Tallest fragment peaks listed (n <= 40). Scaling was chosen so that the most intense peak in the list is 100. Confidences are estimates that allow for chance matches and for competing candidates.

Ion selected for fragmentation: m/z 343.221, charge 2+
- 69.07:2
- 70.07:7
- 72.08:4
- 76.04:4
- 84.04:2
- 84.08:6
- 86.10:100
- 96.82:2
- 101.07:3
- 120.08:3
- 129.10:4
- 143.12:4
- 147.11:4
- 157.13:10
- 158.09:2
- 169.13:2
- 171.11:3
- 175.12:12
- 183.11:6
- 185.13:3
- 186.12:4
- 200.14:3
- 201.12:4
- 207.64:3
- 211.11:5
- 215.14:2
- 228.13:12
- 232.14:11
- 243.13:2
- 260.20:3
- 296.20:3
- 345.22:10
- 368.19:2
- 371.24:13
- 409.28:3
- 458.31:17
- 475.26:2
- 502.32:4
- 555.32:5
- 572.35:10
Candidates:
1. GIGLIGR [0.85]
Monoisotopic mass: 684.4283 Da
Explained intensity: 58%
Cleavages seen: 5 of 6
Precursor neutral mass: 684.427 Da
Order taken from the database: G1-I2
Peak assignments:
86.10 imm L/I
143.12 a2
158.09 y1-NH3
171.11 b2
175.12 y1
200.14 a3
228.13 b3
232.14 y2
345.22 y3
458.31 y4

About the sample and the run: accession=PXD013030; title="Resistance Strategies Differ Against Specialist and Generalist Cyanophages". Sample details: organism: Synechococcus; treatment: cyanophage infection. The peptides come from proteins digested with trypsin. Measured on Q Exactive (HCD).